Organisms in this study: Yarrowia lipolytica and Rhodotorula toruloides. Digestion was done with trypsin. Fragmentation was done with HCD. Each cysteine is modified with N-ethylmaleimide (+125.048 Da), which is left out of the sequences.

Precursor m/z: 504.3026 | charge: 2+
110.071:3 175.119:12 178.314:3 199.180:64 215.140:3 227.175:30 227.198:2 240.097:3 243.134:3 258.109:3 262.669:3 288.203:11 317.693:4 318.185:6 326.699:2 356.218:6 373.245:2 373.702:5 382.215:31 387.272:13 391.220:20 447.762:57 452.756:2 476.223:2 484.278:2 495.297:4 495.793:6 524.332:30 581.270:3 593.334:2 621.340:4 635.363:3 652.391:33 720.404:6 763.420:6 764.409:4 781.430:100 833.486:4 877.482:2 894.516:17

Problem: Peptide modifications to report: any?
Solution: No reportable modification.

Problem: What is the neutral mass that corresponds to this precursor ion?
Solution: Result 1006.591 Da; calc: (m/z − 1.00728) × 2.

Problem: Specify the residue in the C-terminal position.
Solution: Arginine, i.e. R.

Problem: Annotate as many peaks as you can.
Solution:
mz,ion
175.119,y1
288.203,y2
387.272,y3
524.332,y4
262.669,y4++
652.391,y5
326.699,y5++
781.430,y6
391.220,y6++
894.516,y7
447.762,y7++
227.175,b2
356.218,b3
484.278,b4
621.340,b5
720.404,b6
833.486,b7
635.363,y5-NH3
318.185,y5-NH3++
763.420,y6-H2O
764.409,y6-NH3
382.215,y6-H2O++
877.482,y7-NH3
199.180,a2
495.297,precursor-H2O++
495.793,precursor-NH3++
215.140,internal LE-CO
240.097,internal EQ-H2O
243.134,internal LE
258.109,internal EQ
110.071,H immonium

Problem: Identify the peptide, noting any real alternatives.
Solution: LLEQHVLR
ID confidence: 0.99

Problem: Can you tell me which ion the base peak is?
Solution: That's y6 at m/z 781.430, in other words the last 6 residues (EQHVLR), charge 1+.

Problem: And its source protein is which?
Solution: Alpha-aminoadipate reductase (Rt10032_c12g4814, A0A511KK85, Rhodotorula toruloides), residues 1397 to 1404; number of other genes with the same peptide: 2.